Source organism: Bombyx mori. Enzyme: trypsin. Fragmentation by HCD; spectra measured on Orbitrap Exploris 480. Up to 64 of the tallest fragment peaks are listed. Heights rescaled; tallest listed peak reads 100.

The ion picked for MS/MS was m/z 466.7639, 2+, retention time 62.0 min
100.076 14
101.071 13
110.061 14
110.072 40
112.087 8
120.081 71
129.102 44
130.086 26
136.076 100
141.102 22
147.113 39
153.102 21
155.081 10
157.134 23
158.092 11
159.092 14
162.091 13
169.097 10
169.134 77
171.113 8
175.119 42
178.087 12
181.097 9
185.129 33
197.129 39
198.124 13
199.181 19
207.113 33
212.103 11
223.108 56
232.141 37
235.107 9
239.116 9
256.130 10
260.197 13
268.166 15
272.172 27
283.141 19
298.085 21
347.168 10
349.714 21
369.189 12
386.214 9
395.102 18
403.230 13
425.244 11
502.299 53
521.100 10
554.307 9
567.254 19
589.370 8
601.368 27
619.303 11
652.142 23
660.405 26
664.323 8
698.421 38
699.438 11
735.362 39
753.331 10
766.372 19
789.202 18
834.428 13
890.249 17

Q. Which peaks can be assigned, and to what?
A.
ion	m/z
y1 +R	175.119
y3 +VE	403.230
y4 +V	502.299
y5 +V	601.368
y6 +P	698.421
y6++	349.714
b2 +FS	235.107
y1-NH3	158.092
a2	207.113
Imm-R-NH3	112.087
Imm-F	120.081

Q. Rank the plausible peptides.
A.
- FSPVVVER (confident, 99%)

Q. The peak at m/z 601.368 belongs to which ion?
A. m/z 601.368: y5, the last 5 residues (VVVER), charge 1+.

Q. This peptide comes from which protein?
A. Catalase core domain-containing protein (A0A8R2R6M2), residues 125 to 132.

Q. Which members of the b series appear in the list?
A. b2.